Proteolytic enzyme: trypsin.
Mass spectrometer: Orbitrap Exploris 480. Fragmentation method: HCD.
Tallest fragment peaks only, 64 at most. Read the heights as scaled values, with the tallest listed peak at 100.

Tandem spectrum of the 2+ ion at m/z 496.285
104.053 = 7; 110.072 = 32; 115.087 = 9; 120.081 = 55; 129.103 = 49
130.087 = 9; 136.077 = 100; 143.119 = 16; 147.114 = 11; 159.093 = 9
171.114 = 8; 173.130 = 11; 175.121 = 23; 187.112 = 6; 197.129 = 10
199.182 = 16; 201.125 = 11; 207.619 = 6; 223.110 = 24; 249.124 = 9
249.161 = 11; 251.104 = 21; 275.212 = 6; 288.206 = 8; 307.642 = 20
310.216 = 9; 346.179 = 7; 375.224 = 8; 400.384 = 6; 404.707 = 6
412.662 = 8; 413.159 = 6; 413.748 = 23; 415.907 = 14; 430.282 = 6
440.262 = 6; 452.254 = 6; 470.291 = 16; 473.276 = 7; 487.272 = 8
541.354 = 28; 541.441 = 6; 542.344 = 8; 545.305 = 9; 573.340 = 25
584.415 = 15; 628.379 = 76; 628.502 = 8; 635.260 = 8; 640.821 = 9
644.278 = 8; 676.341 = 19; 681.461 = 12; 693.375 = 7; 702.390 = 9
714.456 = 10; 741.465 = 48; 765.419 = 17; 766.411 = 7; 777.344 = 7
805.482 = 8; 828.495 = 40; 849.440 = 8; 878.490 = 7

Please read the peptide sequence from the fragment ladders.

Precursor record: m/z 496.285 | charge 2+ | neutral mass 990.555 Da.

The y ladder begins at 19.018 (water plus a proton) and is read from the C-terminus:
y1 175.121: +156.103 = R
y2 288.206: +113.085 = L/I
y? 541.354: +253.148 = possibly P + R
y? 628.379: +87.025 = S
y? 741.465: +113.086 = L/I
y? 828.495: +87.030 = S
Spacing between the final y ion and MH+: 163.07 = Y

Result: YSLS[253.148 Da]LR, incomplete where a mass is shown. L is written for L/I.

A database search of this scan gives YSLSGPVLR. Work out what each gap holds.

Gap 253.148 -> GPV (253.143)
The whole peptide comes to 990.550 Da, against 990.555 measured.

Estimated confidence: secure
Peak identities: imm. Y = 136.077 | y1 = 175.121 | a2 = 223.110 | b2 = 251.104 | y2 = 288.206 | internal PVL = 310.216 | b3-H2O = 346.179 | precursor-H2O(2+) = 487.272 | y5 = 541.354 | y6 = 628.379 | y7 = 741.465 | y8 = 828.495